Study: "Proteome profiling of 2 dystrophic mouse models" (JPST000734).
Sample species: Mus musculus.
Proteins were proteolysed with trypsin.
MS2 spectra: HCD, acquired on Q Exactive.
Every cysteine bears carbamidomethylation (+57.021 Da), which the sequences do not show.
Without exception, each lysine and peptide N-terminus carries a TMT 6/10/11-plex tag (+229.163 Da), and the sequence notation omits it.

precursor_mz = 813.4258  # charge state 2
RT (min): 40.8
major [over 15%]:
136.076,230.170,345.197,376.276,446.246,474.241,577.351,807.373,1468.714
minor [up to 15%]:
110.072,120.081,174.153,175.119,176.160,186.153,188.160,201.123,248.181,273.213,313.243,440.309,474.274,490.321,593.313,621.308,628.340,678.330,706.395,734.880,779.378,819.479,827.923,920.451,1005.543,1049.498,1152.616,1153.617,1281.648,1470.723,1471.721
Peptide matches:
1) N[Deamidated]EFGELESNK (0.99)
Molecular formula: C65[13C]8H114N14[15N]2O25
Monoisotopic mass: 1624.8350 Da
Precursor mass error: +1.3 ppm
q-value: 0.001
Species: Mus musculus
Observed mass: 1624.837 Da
Order not fixed by the main ion series: none
Peak annotations: cleaved tag (230.170), b_1+ (345.197), b_2+ (474.241), b_5+ (807.373), y_1+ (376.276), y_3+ (577.351), a_2+ (446.246), y_2+ (490.321), y_7+ (1005.543), y_4+ (706.395), y_5+ (819.479), b_3+ (621.308), b_7+ (1049.498), a_5+ (779.378), b_6+ (920.451), y_9+ (1281.648), b_4+ (678.330), imm F (120.081), y_8+ iso1 (1153.617), a_3+ (593.313), y_8+ (1152.616)